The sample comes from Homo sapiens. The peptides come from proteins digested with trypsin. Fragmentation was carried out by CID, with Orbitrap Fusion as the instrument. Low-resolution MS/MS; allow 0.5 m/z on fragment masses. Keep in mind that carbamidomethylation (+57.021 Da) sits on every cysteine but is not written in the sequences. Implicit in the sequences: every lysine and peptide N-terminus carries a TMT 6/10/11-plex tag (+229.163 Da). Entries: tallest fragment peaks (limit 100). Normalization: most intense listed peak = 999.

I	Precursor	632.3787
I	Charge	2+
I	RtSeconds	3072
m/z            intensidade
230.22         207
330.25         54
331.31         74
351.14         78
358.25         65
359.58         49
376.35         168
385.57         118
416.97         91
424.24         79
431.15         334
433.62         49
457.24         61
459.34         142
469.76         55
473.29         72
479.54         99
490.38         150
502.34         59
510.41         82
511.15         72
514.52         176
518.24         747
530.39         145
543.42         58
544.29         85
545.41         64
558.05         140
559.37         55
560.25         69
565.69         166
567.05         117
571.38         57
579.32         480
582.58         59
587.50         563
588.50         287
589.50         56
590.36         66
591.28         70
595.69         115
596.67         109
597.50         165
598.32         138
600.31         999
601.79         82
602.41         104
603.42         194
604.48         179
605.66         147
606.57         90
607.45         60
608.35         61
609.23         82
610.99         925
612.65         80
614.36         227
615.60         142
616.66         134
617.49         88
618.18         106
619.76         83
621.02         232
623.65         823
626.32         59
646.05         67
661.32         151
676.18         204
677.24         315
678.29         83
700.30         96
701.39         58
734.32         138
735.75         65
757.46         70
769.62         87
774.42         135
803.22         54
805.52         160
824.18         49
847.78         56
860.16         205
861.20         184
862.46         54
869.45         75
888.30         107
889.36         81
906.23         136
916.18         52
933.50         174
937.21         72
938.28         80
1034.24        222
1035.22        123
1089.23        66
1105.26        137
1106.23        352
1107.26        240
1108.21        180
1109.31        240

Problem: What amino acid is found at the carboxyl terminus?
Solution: That is lysine (K).

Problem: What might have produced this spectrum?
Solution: TQAMLNK - secure, 99%

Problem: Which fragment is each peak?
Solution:
ion	m/z
precursor-H2O(2+)	623.65
a2	431.15
y3	603.42
y6	933.50
y1	376.35
y5	805.52
b4	661.32
y2	490.38
b3	530.39
b2	459.34
y4	734.32
b5	774.42
b6	888.30
b1	331.31
y2-NH3	473.29
b5-NH3	757.46
y1-H2O	358.25
a3	502.34